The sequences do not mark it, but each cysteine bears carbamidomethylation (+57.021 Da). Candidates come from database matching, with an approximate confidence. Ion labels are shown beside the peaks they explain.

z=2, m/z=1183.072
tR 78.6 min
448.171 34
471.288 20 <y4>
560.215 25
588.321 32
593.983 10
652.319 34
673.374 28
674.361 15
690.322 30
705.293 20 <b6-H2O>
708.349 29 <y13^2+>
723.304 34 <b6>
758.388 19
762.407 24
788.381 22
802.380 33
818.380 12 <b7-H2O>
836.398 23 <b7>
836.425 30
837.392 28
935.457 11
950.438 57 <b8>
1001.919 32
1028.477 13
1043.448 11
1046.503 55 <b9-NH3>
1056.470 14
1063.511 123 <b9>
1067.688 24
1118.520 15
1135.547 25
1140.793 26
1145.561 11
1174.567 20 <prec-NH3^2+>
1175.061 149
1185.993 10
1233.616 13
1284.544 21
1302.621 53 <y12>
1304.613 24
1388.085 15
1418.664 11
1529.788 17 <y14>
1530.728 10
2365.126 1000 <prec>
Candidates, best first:
1. FQDFGQINIPAGEFSQDPNIK (90%)
Mods: none
Formula: C107H157N27O34
Calculated monoisotopic mass: 2364.1386 Da
Cleavages seen: 5 of 20
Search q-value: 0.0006

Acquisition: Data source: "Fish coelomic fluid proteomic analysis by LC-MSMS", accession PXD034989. Digestion: trypsin. The instrument used was timsTOF Pro.